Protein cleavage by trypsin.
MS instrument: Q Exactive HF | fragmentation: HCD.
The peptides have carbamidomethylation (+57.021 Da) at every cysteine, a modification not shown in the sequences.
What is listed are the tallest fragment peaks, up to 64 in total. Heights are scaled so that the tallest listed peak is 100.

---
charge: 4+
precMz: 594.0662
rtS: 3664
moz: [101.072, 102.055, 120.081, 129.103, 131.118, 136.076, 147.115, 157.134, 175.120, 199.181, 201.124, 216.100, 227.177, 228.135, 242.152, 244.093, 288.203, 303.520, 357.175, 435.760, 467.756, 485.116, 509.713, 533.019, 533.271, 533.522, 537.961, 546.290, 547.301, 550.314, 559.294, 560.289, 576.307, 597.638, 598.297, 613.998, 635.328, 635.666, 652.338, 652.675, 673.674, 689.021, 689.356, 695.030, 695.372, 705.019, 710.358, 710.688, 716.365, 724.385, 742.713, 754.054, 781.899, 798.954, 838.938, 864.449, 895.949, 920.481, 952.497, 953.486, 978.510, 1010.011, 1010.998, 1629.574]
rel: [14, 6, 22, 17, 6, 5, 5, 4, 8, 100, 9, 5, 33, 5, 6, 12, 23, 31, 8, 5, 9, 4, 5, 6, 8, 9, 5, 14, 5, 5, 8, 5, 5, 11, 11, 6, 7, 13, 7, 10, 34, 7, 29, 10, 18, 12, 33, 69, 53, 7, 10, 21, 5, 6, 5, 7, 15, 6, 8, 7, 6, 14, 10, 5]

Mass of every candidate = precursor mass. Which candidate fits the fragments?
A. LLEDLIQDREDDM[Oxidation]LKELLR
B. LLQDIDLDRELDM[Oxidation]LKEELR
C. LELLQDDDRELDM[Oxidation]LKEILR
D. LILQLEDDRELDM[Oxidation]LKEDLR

Which one? B, LLQDIDLDRELDM[Oxidation]LKEELR.

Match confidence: 99%
Explained peaks: y1 at 175.120, y2 at 288.203, y4 at 546.290, y7^2 at 467.756, y11^2 at 724.385, y12^2 at 781.899, y13^3 at 559.294, y14^2 at 895.949, y14^3 at 597.638, y15^2 at 952.497, y15^3 at 635.328, y16^2 at 1010.011, y16^3 at 673.674, y17^3 at 716.365, y18^3 at 754.054, b2 at 227.177, y7-CH4SO^2 at 435.760, a2 at 199.181, internal QD-CO at 216.100, internal LQ at 242.152, internal QD at 244.093, internal LQD at 357.175, immonium Q at 101.072, immonium E at 102.055, y15^3 iso1 at 635.666